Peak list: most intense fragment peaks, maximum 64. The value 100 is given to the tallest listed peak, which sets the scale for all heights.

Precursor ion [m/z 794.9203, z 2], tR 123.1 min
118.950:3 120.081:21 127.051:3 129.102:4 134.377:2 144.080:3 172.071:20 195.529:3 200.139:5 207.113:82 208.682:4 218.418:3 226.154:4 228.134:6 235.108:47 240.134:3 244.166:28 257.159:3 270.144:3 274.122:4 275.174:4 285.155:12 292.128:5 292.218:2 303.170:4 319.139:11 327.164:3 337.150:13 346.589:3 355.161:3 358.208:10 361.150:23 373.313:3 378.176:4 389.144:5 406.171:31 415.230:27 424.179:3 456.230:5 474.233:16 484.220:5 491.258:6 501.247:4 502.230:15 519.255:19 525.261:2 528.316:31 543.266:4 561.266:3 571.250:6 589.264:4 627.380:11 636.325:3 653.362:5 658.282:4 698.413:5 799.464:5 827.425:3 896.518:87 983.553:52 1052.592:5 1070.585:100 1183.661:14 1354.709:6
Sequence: SFGNLSSPTAVLGNPK
Conf.: 0.99
Also possible: none found
Chemical formula: C70H113N19O23 | Calculated monoisotopic mass: 1587.8257 Da | Precursor error: +0.2 ppm | Bonds covered: 13 of 15 | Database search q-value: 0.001 | Order taken from the database: S1-F2, P15-K16
Matched peaks:
120.08 imm. F
129.10 y1-H2O
172.07 int. GN
200.14 int. NL-CO
207.11 a2
226.15 y2-H2O
228.13 int. NL
235.11 b2
244.17 y2
270.14 int. PTA
274.12 b3-H2O
285.16 int. GNL
292.13 b3
319.14 int. FGN
358.21 y3
378.18 a4
389.14 b4-NH3
406.17 b4
415.23 y4
491.26 a5
501.25 b5-H2O
502.23 b5-NH3
519.26 b5
528.32 y5
589.26 b6-NH3
627.38 y6
698.41 y7
799.46 y8
896.52 y9
983.55 y10
1070.59 y11
1183.66 y12

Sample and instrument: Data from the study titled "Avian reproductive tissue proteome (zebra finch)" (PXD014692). The sample derives from Taeniopygia guttata. Gonads dounced in RIPA buffer, 150 µg protein run on NuPAGE gel, 4 molecular-weight fractions per sample, in-gel trypsin digestion, StageTip desalting; EASY-nLC 1200 C18 215-min gradient, Q Exactive HF Top20 DDA, MaxQuant LFQ. Sample conditions: run type: fraction series; extract: RIPA buffer protein extract, SDS-PAGE in-gel tryptic digest. Digested with trypsin. Peptides were fragmented with HCD.